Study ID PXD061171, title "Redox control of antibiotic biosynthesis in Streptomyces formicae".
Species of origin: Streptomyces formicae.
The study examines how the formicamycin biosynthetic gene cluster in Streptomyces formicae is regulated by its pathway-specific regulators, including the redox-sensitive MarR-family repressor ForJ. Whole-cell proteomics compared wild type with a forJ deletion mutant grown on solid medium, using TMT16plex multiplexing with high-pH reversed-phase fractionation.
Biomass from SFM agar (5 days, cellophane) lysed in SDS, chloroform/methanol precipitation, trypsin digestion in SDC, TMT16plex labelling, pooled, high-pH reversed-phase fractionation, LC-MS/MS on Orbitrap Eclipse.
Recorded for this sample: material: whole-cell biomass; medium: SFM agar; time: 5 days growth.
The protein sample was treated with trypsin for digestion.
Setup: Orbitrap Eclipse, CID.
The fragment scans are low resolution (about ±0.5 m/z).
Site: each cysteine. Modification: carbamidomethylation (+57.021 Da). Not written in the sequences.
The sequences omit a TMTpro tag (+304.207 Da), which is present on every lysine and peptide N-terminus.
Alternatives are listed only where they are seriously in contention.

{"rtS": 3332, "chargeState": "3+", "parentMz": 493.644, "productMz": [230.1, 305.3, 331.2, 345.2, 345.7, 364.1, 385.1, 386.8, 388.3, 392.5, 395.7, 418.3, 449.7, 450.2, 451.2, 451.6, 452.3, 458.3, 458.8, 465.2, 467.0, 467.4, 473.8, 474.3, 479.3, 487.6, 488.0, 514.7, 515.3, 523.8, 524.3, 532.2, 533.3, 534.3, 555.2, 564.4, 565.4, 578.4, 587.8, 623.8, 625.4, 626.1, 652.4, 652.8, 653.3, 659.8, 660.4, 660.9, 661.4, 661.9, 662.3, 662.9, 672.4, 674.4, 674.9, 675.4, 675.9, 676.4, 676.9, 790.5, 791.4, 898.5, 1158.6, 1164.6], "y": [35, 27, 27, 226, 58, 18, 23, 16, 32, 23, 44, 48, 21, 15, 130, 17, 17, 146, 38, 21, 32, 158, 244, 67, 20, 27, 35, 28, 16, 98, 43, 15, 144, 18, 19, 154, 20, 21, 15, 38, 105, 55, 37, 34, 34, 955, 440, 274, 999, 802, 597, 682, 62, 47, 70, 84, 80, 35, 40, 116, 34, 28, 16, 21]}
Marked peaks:
b3++: 345.2
y4++: 395.7
b1: 418.3
y1: 451.2
b5++: 458.3
y5++: 473.8
b6++: 514.7
b2: 533.3
b2 isotope: 534.3
y2: 564.4
y2 isotope: 565.4
a3: 661.4
b3-NH3: 672.4
y3-H2O: 675.4
y4: 790.5
y4 isotope: 791.4
b5-NH3: 898.5
Peptide: LDRPELK
Est. probability: 0.50
Lower-ranked matches: IDRPEIK [0.50]
These differ only by I and L, which have the same mass.
Precursor neutral mass: 1477.910 Da